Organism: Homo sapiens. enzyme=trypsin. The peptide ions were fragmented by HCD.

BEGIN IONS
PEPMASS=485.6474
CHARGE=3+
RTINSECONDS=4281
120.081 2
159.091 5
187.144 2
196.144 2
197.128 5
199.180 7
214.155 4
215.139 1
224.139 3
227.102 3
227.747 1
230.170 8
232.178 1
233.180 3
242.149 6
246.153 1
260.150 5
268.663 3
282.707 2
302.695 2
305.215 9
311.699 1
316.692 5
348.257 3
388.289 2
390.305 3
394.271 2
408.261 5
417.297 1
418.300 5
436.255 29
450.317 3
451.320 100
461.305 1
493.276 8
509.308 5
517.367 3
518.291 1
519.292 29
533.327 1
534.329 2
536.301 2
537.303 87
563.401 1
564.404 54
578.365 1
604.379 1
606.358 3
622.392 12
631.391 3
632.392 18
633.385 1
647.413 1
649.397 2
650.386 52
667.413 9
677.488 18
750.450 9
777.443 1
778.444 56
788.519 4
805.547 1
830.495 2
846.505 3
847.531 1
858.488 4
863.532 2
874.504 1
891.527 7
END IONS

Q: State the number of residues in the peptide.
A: It contains 7 residues.

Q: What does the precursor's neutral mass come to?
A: First m/z − 1.00728, then × 3: 1453.920 Da.

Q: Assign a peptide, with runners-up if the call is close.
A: (+304.21)-MTLQLIK(+304.21)
Probability: 99%

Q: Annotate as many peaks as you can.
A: 187.144 [TL-CO internal], 197.128 [TL-H2O internal], 214.155 [LQ-CO internal], 215.139 [TL internal], 242.149 [LQ internal], 282.707 [y2^2], 305.215 [cleaved tag], 408.261 [a1], 436.255 [b1], 451.320 [y1], 509.308 [a2], 519.292 [b2-H2O], 537.303 [b2], 564.404 [y2], 622.392 [a3], 650.386 [b3], 677.488 [y3], 750.450 [a4], 778.444 [b4], 788.519 [y4-NH3], 805.547 [y4], 863.532 [a5], 874.504 [b5-NH3], 891.527 [b5]

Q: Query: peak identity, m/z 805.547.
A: What appears at m/z 805.547 is y4, namely the last 4 residues (QLIK), charge 1+.

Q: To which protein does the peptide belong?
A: Suppressor of SWI4 1 homolog (PPAN, Q9NQ55), residues 279 to 285.